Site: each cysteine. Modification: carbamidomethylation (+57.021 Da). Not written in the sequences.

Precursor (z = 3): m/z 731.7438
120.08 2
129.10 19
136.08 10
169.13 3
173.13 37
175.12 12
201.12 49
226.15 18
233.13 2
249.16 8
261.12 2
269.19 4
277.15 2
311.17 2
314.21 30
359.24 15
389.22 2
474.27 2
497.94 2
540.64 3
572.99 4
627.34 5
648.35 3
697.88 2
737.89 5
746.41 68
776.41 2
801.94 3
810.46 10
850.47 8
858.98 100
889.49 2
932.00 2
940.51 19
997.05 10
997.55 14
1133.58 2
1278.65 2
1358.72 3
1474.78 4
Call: SILYPKPVNFQLYRDAIR
Reliability: confident, 99%
Other contenders: none
Chemical formula: C103H161N27O26 | Theoretical neutral mass: 2192.2106 Da | Share of listed intensity explained: 92% | Backbone bonds with an ion: 10 of 17 | Precursor neutral mass: 2192.210 Da
Marked peaks:
120.08,Imm-F
136.08,Imm-Y
173.13,a2
175.12,y1
201.12,b2
226.15,internal PK
233.13,internal YP-CO
249.16,internal LY-CO
261.12,internal YP
277.15,internal LY
311.17,internal PVN
314.21,b3
359.24,y3
389.22,internal YPK
474.27,y4
627.34,y15(3+)
648.35,y10(2+)
697.88,y11(2+)
737.89,y12-NH3(2+)
746.41,y12(2+)
776.41,y6-NH3
801.94,y13-NH3(2+)
810.46,y13(2+)
850.47,y14-NH3(2+)
858.98,y14(2+)
889.49,y7-NH3
932.00,y15-NH3(2+)
940.51,y15(2+)
997.05,y16(2+)
997.55,y16(2+) M+1
1278.65,y10-NH3
1474.78,y12-NH3

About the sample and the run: Conditions of this sample: run type: standard. Fragmentation = HCD. These are synthetic peptides, not a digest.